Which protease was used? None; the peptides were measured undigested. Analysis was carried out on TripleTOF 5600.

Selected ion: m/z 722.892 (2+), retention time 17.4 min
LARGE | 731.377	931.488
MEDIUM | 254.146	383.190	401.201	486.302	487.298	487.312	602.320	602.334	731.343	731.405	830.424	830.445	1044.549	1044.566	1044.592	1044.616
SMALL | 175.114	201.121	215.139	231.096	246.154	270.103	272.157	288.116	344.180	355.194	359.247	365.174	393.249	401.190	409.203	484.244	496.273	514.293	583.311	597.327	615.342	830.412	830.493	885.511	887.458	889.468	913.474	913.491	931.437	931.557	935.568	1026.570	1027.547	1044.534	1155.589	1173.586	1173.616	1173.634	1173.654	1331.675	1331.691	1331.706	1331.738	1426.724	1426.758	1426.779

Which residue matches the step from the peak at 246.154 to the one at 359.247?
The interval measures 113.093 and matches leucine or isoleucine (L/I), residue mass 113.084.

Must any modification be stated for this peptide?
No modification to report.

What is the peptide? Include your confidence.
LGTEITVEDQLAR
Chance of being right: 0.99

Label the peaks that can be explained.
175.114 y1; 201.121 int. TV; 215.139 int. IT; 231.096 int. TE; 246.154 y2; 254.146 b3-H2O; 270.103 int. GTE-H2O; 272.157 b3; 288.116 int. GTE; 344.180 int. TEI; 359.247 y3; 383.190 b4-H2O; 401.201 b4; 487.298 y4; 496.273 b5-H2O; 514.293 b5; 597.327 b6-H2O; 602.320 y5; 615.342 b6; 731.377 y6; 830.445 y7; 913.474 y8-H2O; 931.488 y8; 1026.570 y9-H2O; 1027.547 y9-NH3; 1044.566 y9; 1155.589 y10-H2O; 1173.616 y10; 1331.675 y12